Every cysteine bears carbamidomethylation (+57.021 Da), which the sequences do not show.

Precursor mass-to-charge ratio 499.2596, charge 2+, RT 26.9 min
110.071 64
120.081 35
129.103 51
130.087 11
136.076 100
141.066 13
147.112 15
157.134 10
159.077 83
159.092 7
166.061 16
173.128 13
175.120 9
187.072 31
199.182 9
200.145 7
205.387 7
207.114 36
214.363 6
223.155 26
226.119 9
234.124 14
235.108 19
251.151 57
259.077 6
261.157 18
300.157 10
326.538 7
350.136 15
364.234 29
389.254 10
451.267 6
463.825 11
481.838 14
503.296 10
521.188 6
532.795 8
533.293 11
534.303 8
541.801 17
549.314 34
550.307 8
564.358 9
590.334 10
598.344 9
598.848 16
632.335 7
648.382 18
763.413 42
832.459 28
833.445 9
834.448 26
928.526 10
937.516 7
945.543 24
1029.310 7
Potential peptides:
#1 YADVFQVR (0.99)
Modifications: none; Elemental formula: C46H68N12O13; Theoretical neutral mass: 996.5029 Da; Precursor error: +1.8 ppm; Backbone bonds with an ion: 5 of 7; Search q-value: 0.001; Observed mass: 996.505 Da; Order taken from the database: F5-V7
Fragment annotation:
175.12	y1 +R
549.31	y4 +FQV
648.38	y5 +V
763.41	y6 +D
834.45	y7 +A
235.11	b2 +YA
350.14	b3 +D
207.11	a2
120.08	imm. F
136.08	imm. Y
Further peaks fit a co-eluting peptide: DAILHLSLENKNK (3+), giving y1 147.11, b2 187.07, y2 261.16, b3 300.16, y3 389.25, y4 503.30, y5 632.34, y7 832.46, y8 945.54

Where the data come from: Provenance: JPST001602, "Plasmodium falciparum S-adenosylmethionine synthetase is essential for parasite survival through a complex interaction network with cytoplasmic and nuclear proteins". Sample conditions: organism: Plasmodium falciparum; strain: NF54; extract: streptavidin pull-down of biotinylated proteins; method: nanoLC-MS/MS Orbitrap Exploris 480 DDA positive mode. The digest was prepared with trypsin. Fragmentation: HCD.